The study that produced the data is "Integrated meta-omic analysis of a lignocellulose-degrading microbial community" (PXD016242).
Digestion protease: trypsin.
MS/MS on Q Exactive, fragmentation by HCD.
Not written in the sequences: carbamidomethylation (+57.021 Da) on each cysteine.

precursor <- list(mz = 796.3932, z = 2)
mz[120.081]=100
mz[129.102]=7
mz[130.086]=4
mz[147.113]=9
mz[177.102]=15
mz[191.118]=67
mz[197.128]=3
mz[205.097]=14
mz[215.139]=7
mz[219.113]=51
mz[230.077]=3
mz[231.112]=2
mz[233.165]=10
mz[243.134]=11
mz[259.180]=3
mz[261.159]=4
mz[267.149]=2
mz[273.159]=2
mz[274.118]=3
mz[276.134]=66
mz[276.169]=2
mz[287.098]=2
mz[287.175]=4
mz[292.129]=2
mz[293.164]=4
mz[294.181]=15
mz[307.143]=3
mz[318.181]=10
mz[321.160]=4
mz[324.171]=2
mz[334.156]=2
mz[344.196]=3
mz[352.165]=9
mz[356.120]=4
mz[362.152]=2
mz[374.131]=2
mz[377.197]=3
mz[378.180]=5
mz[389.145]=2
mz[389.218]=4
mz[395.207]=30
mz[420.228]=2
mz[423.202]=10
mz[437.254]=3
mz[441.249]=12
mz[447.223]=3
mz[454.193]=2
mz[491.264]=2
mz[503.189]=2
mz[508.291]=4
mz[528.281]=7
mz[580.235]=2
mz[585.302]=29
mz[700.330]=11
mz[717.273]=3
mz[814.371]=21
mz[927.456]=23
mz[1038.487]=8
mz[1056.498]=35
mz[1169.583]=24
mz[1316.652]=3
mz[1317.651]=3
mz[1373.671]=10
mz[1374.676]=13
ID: AFGFIELNDGSFFK (prob. 0.99)
Precursor error: +0.0 ppm | Intensity explained: 90% | Bonds covered: 12 of 13 | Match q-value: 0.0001 | From protein: Asparagine--tRNA ligase (asnS, A3DBI2) | Position in protein: 35-48 | Residues whose order the peaks leave open: A1-F2
Labelled peaks:
- 120.081: immonium F
- 129.102: y1-H2O
- 130.086: y1-NH3
- 147.113: y1
- 177.102: int(FG-CO)
- 191.118: a2
- 205.097: int(FG)
- 215.139: int(IE-CO)
- 219.113: b2
- 230.077: int(ND)
- 233.165: int(FI-CO)
- 243.134: int(IE)
- 261.159: int(FI)
- 274.118: int(GSF-H2O)
- 276.134: b3
- 276.169: y2-H2O
- 287.098: int(NDG)
- 292.129: int(GSF)
- 294.181: y2
- 318.181: int(GFI)
- 352.165: int(FGF)
- 374.131: int(NDGS)
- 395.207: a4
- 423.202: b4
- 441.249: y3
- 447.223: int(GFIE)
- 528.281: y4
- 585.302: y5
- 700.330: y6
- 814.371: y7
- 927.456: y8
- 1038.487: y9-H2O
- 1056.498: y9
- 1169.583: y10
- 1316.652: y11
- 1317.651: y11 13C
- 1373.671: y12
- 1374.676: y12 13C